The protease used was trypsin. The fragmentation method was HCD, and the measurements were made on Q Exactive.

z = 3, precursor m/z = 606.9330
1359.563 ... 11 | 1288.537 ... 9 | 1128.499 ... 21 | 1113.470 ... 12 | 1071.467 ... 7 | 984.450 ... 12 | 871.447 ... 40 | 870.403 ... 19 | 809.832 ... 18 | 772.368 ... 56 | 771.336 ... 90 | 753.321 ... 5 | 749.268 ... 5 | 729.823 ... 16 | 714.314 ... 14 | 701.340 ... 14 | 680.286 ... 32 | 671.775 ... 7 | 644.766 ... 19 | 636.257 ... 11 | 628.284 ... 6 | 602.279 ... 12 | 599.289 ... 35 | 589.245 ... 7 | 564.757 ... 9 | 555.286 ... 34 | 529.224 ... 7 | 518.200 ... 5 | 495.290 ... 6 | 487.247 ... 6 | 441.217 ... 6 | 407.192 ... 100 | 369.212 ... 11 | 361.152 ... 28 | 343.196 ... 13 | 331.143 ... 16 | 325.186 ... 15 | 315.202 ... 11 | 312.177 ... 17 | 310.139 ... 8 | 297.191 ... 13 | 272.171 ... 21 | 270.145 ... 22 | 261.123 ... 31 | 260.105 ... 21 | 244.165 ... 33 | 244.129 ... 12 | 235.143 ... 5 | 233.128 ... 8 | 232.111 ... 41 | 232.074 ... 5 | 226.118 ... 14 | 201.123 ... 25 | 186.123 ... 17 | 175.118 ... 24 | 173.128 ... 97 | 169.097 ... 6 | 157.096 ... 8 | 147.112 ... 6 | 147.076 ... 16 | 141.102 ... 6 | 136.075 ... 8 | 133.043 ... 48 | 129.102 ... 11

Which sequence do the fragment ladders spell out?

Converting the precursor at m/z 606.9330 (3+) to neutral mass gives 1817.777 Da.

y series, read from the C-terminus, beginning at water plus a proton (19.018):
y1 175.118: +156.100 = R
y2 312.177: +137.059 = H
y3 441.217: +129.040 = E
y5 599.289: +158.072 = a mass that would fit A + S, or G + T
y6 714.314: +115.025 = D
y7 771.336: +57.022 = G
y8 870.403: +99.067 = V
y9 984.450: +114.047 = N
y10 1071.467: +87.017 = S
y11 1128.499: +57.032 = G
y12 1288.537: +160.038 = C(+57.02)
y13 1359.563: +71.026 = A
Taking the last y ion from MH+ leaves 459.22 = a stretch of undetermined residues

b ions read from the N-terminal end; the starting point is a proton (1.007):
b2 201.123: +200.116 = a mass that would fit L/I + S, or T + V
b3 361.152: +160.029 = C(+57.02)

b 361.152 plus y 1359.563 differs from the neutral mass plus two protons by 99.08 = V

Combined: {200.116}C[+57.0215]VAC[+57.0215]GSNVGD{158.072}EHR. These steps give only the mass of each gap.

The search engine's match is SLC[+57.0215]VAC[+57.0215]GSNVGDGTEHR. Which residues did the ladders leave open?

200.116: SL, 200.116 by calculation
158.072: GT, 158.069 by calculation
Calculated mass 1817.778 Da; observed 1817.777 Da.

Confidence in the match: 99%
Identified fragments: y1 at 175.118, y2 at 312.177, y3 at 441.217, y5 at 599.289, y6 at 714.314, y7 at 771.336, y8 at 870.403, y9 at 984.450, y10 at 1071.467, y11 at 1128.499, y11 2+ at 564.757, y12 at 1288.537, y12 2+ at 644.766, y13 at 1359.563, y13 2+ at 680.286, y14 2+ at 729.823, y15 2+ at 809.832, b2 at 201.123, b3 at 361.152, y7-H2O at 753.321, y12-NH3 2+ at 636.257, y13-NH3 2+ at 671.775, a2 at 173.128, internal-VG-CO at 129.102, internal-VG at 157.096, internal-AC[+57.0215] at 232.074, internal-C[+57.0215]V-CO at 232.111, internal-C[+57.0215]V at 260.105, internal-C[+57.0215]VA at 331.143, immonium C(cam) at 133.043